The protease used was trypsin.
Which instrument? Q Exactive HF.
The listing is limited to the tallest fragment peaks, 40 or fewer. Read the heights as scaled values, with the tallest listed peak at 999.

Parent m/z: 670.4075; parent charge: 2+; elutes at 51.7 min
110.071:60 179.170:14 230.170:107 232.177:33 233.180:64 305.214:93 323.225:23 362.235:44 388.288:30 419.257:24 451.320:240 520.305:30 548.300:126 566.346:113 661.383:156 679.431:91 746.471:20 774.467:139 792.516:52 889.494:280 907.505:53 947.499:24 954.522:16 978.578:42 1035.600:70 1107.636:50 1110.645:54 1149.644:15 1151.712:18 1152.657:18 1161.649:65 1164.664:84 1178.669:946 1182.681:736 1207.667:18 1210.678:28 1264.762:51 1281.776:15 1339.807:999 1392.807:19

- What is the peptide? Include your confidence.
  [TMTpro]-GGELLDK[TMTpro] [confident, 99%]

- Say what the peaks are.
  y1 (451.32), y2 (566.35), y3 (679.43), y4 (792.52), y6 (978.58), b1 (362.24), b2 (419.26), b3 (548.30), b4 (661.38), b5 (774.47), b6 (889.49), a3 (520.31), a5 (746.47), precursor (1339.81), cleaved tag (305.21)

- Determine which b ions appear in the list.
  b1, b2, b3, b4, b5 and b6.

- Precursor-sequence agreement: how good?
  Error in ppm: 0.0 (calculated m/z 670.4075).